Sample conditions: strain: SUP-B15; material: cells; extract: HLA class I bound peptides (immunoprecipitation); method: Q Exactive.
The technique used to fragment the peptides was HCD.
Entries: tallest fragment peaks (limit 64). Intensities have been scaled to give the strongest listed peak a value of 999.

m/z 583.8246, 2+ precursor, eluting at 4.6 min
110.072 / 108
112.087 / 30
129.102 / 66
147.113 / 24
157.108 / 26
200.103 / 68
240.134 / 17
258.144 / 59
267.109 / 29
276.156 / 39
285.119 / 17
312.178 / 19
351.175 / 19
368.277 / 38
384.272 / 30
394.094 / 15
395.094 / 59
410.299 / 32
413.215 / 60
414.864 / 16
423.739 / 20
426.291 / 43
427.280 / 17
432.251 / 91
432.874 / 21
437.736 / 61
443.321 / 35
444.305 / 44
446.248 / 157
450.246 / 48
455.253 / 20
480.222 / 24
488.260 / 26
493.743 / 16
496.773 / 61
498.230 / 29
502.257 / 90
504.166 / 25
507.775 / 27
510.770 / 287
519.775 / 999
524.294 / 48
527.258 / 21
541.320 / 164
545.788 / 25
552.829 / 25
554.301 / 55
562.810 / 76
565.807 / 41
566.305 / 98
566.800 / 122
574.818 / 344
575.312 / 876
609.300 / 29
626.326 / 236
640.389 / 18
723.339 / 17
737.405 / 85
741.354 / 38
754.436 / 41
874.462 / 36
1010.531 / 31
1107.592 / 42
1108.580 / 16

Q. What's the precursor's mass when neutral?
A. Using (m/z − 1.00728) × 2, the mass is 1165.635 Da.

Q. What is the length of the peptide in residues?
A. The peptide is 9 residues long.

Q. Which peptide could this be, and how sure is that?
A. RLRDVNHEK
Probability: 99%

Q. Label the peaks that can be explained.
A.
ion	m/z
imm(H)	110.07
imm(R-17)	112.09
y(1)-18	129.10
y(1)	147.11
y(2)-18	258.14
internal HE	267.11
y(2)	276.16
internal VNH	351.18
y(3)	413.22
b(3)	426.29
b(7)-17^2	437.74
b(7)^2	446.25
internal VNHE	480.22
b(8)-17^2	502.26
b(8)^2	510.77
b(4)-17	524.29
y(4)	527.26
b(4)	541.32
parent-18^2	574.82
parent-17^2	575.31
y(5)-17	609.30
y(5)	626.33
b(5)	640.39
y(6)-18	723.34
b(6)-17	737.41
y(6)	741.35
b(6)	754.44
b(7)-17	874.46
y(8)	1010.53

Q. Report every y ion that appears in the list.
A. y1, y2, y3, y4, y5, y6 and y8.

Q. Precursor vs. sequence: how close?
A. Expected m/z 583.8231; deviation +2.6 ppm.